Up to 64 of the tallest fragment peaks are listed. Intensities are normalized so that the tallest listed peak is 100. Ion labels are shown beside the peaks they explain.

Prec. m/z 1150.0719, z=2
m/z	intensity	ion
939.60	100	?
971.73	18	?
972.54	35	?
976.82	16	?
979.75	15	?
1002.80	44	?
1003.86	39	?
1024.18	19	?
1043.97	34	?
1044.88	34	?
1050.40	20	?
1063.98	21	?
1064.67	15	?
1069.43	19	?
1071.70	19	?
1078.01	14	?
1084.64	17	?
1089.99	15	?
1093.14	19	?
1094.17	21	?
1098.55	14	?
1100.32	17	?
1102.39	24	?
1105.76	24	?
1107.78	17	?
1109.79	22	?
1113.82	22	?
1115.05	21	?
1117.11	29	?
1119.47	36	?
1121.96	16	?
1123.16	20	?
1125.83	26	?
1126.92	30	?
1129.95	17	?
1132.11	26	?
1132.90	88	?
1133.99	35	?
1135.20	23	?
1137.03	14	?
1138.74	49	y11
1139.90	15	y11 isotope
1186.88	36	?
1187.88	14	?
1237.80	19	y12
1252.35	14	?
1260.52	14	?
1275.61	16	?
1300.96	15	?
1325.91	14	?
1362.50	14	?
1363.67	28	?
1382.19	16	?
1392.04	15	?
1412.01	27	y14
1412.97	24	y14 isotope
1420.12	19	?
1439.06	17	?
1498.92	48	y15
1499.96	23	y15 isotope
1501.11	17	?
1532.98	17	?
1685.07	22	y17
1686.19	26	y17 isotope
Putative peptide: VESLSVSVSSSVDNSAETVFAGK (90%)
Mods: none
Elemental formula: C97H159N25O39
Calculated monoisotopic mass: 2298.1227 Da
Precursor mass error: +2.8 ppm
Share of listed intensity explained: 16%
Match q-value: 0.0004
Source protein: Eukaryotic translation initiation factor 2 subunit beta (SELMODRAFT_170980, D8RFB0)
Location: 45-67
Measured neutral mass: 2298.129 Da

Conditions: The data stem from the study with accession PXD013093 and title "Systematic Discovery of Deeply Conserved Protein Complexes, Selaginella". Sample source (organism): Selaginella moellendorffii. Conditions of this sample: run type: fraction series; material: green tissue; extract: native protein extract, size exclusion chromatography; fraction: SEC fraction 05. The proteins had been digested by trypsin. Which instrument? Orbitrap Fusion Lumos. Fragments were measured at unit resolution, so match them within 0.5 m/z.